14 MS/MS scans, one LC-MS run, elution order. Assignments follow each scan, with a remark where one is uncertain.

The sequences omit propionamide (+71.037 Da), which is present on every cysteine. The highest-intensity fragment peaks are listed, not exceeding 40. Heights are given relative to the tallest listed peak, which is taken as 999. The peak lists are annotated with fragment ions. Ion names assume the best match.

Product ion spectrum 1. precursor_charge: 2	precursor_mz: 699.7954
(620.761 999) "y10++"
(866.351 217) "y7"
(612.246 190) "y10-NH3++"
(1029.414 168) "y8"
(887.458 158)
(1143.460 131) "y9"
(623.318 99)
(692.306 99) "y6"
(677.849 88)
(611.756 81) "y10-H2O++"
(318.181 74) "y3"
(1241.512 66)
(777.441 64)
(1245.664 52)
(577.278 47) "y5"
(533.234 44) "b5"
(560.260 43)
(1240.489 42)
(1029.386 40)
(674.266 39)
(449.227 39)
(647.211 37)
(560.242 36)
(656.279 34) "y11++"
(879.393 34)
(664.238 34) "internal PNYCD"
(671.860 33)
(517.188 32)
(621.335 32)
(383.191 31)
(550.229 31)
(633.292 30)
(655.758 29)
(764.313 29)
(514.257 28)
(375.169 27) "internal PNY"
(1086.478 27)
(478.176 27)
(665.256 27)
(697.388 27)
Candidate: SAPNYCDQMGNK
Confidence: very strong
Runners-up: -

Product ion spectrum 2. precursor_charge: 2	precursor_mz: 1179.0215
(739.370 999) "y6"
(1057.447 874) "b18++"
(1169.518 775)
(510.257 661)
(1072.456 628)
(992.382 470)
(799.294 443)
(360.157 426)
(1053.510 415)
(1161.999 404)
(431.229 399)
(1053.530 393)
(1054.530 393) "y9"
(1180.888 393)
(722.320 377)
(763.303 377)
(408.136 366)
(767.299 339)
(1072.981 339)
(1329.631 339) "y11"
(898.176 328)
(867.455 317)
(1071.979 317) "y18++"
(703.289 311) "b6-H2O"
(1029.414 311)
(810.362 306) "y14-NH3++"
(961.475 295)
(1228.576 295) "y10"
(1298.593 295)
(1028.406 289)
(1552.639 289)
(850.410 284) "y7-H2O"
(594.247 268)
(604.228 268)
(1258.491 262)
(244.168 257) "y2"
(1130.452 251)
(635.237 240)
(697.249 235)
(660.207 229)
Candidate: VDVYDEGSYTCSVQ(deam)TQHEPK
Confidence: weak
Runners-up: -

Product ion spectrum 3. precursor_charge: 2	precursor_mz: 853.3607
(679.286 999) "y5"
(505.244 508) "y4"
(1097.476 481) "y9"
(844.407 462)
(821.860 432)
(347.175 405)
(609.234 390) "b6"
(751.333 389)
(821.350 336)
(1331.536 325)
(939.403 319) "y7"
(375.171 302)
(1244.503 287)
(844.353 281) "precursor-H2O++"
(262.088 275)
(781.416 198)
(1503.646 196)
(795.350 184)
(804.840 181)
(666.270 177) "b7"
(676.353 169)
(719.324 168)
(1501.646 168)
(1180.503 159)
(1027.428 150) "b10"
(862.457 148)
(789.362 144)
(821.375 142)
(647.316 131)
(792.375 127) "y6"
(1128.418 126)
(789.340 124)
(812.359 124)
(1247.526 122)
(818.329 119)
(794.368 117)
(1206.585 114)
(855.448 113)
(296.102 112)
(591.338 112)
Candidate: GMGLSM(diox)GTM(ox)ICGWDK
Confidence: very weak
Runners-up: GM(diox)GLSMGTM(ox)ICGWDK (very weak)
Positional isomers that this scan does not fully resolve.

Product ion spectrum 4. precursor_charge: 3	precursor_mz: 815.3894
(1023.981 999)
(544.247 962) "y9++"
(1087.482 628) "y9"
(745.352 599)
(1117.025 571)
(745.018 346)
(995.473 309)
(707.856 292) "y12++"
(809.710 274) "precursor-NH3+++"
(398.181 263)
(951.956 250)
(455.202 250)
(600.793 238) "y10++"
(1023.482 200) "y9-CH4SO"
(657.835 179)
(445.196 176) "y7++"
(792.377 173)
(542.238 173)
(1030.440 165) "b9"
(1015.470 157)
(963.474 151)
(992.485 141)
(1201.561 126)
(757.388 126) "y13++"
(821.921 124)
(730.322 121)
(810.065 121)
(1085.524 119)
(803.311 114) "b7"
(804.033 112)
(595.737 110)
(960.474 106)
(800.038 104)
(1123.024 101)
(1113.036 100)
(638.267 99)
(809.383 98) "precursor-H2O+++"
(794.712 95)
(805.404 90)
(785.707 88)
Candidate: (fo)-AQWGSNMQVTLIPTHDSEVM(ox)R
Confidence: very weak
Runners-up: AQWGS(fo)NMQVTLIPTHDSEVM(ox)R (very weak)
Positional isomers that this scan does not fully resolve.

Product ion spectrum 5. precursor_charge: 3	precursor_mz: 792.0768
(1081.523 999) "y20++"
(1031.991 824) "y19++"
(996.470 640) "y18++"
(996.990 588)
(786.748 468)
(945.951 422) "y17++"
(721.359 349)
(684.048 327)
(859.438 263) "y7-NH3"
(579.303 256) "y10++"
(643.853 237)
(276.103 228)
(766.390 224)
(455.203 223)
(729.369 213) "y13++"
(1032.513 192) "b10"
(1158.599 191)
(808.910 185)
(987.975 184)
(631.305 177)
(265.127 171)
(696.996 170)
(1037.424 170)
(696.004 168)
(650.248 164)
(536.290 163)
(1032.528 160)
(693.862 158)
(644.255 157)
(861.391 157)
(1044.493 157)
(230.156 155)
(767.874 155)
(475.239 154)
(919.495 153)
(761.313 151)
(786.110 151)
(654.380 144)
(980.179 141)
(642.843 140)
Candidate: VLVATCTSAN(deam)GKPPSVVSWETR
Confidence: moderate
Runners-up: -

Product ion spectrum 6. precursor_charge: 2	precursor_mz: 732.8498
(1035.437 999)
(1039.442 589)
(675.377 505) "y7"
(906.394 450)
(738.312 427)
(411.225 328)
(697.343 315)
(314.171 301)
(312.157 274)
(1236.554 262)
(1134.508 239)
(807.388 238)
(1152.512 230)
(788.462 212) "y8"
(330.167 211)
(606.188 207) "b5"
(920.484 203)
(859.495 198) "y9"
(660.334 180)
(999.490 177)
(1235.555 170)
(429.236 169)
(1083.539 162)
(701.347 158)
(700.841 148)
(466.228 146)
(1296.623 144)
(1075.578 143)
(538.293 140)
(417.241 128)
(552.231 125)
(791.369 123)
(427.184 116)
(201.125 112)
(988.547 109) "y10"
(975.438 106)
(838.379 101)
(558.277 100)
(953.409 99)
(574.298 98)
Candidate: (fo)-MMADEALGSGLVSR
Confidence: very weak
Runners-up: -

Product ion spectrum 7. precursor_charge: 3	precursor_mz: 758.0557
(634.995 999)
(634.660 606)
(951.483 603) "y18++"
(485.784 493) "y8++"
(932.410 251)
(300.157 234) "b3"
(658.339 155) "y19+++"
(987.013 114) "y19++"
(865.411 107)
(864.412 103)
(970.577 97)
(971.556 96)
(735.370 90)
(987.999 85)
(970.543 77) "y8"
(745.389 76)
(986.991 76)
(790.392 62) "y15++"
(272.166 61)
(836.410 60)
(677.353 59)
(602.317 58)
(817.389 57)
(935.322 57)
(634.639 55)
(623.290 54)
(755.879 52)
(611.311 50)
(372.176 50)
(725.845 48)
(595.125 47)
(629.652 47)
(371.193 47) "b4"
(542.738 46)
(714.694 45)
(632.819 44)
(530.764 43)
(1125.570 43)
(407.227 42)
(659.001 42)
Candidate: DALAPPQAN(deam)GGPPDPGFLRPQR
Confidence: weak
Runners-up: -

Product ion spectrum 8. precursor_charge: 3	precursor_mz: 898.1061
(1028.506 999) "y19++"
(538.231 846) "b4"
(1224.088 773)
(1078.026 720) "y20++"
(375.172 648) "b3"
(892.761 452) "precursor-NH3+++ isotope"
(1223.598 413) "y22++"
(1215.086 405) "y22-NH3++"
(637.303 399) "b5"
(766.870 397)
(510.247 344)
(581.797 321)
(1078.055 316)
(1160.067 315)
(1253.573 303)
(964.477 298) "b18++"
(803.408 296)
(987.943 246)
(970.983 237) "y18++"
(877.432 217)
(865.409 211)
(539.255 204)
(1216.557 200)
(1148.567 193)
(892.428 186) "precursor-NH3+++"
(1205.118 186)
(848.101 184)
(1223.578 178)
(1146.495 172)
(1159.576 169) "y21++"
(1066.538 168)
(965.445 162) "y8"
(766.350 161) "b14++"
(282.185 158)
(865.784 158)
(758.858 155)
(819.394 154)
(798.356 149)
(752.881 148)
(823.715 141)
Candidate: VM(ox)QYVN(deam)GAATTHQLPVAEAMLTCR
Confidence: strong
Runners-up: -

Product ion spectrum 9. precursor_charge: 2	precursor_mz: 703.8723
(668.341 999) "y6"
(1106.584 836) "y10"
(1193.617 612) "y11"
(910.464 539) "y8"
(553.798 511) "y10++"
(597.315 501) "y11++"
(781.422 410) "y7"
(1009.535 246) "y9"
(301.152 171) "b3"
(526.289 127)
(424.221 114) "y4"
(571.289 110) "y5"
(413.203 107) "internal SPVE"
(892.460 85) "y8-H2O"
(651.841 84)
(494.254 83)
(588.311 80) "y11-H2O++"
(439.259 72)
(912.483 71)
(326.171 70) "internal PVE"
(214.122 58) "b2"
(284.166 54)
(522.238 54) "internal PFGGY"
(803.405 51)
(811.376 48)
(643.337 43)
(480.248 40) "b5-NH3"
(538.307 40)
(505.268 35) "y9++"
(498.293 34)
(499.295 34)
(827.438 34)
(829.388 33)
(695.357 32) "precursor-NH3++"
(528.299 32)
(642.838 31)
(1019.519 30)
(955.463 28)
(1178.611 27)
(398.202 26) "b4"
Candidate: NVSPVELPFGGYK
Confidence: very strong
Runners-up: -

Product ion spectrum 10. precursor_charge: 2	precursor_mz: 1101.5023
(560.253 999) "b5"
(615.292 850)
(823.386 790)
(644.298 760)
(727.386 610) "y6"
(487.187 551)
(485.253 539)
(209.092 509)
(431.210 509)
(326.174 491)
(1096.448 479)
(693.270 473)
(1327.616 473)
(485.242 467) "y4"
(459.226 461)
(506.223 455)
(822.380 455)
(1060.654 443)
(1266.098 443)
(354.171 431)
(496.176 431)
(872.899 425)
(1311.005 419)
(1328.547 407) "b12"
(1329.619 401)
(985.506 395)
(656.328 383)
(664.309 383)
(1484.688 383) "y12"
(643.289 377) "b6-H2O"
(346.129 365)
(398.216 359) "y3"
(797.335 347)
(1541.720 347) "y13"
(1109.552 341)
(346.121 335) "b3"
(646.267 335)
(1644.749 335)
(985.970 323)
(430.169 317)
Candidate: SEEITTGSAW(diox)FSFLESHNK
Confidence: very weak
Runners-up: -

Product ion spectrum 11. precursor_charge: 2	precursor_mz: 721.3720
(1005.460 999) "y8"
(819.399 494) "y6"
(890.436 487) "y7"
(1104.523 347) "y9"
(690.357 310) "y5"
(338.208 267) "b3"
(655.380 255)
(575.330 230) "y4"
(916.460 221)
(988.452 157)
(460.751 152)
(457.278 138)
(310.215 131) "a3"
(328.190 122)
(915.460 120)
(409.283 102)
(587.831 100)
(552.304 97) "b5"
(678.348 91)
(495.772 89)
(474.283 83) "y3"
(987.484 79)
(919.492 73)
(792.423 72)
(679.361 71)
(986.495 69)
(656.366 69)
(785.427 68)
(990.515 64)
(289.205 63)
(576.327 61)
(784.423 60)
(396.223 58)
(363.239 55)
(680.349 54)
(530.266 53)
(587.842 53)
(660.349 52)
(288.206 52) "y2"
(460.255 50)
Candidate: (pyro)-ELIVDAEDTWIR
Confidence: moderate
Runners-up: -

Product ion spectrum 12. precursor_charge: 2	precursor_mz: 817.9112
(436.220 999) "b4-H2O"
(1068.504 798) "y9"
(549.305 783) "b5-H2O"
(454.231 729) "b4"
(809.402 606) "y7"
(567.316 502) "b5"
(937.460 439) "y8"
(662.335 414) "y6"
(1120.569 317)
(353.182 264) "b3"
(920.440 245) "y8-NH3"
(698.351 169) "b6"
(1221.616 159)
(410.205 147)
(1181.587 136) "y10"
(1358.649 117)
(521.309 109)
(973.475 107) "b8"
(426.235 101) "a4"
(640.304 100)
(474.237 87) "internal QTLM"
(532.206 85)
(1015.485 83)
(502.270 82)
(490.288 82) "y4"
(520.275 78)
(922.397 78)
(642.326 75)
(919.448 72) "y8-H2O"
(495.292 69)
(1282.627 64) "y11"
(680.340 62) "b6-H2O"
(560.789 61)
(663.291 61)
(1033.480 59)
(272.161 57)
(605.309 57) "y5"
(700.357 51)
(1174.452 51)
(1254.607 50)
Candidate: (pyro)-EIQTLMQFGDTEIK
Confidence: moderate
Runners-up: -

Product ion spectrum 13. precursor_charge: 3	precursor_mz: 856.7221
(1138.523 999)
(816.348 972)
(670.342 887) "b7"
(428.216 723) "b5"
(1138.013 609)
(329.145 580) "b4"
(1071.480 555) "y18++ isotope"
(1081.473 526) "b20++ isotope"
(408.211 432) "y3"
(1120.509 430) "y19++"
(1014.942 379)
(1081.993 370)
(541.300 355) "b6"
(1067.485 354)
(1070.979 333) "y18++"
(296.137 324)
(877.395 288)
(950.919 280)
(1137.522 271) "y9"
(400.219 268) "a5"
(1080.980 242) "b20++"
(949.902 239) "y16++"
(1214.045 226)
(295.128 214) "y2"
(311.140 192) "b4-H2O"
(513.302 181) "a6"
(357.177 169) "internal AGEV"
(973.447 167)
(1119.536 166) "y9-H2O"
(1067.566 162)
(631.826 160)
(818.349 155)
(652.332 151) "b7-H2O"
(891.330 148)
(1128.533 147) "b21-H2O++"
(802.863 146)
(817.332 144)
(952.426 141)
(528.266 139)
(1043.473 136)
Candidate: AAGEVLEPANLLAEEKDEDLLFE with an iron(III) ion in place of three protons (+52.911 Da) (unlocalised)
Confidence: weak
Runners-up: -

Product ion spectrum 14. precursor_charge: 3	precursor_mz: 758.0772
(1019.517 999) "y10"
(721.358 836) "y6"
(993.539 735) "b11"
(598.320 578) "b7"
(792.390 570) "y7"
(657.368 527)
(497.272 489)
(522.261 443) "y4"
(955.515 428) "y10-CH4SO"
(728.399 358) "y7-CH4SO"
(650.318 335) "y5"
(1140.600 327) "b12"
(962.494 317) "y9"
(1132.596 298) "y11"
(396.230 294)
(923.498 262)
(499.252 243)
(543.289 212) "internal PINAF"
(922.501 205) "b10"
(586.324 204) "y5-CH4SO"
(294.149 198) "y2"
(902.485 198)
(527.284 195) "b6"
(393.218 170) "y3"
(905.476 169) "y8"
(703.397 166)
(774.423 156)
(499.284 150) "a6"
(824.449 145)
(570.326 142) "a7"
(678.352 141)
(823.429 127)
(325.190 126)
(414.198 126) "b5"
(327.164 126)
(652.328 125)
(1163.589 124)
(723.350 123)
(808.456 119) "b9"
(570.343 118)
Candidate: VAAGDLAPINAFIGGLAAQEVM(ox)K
Confidence: very strong
Runners-up: -

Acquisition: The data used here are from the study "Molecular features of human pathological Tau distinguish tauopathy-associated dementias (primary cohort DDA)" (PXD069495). Organism of origin: Homo sapiens. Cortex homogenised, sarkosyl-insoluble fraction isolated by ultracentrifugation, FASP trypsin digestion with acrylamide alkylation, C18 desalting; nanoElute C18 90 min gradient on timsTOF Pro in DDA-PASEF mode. Experimental condition: material: cerebral cortex; clinical group: chronic traumatic encephalopathy; extract: sarkosyl-insoluble fraction. Enzymatic digestion was performed using trypsin. Measured on timsTOF Pro.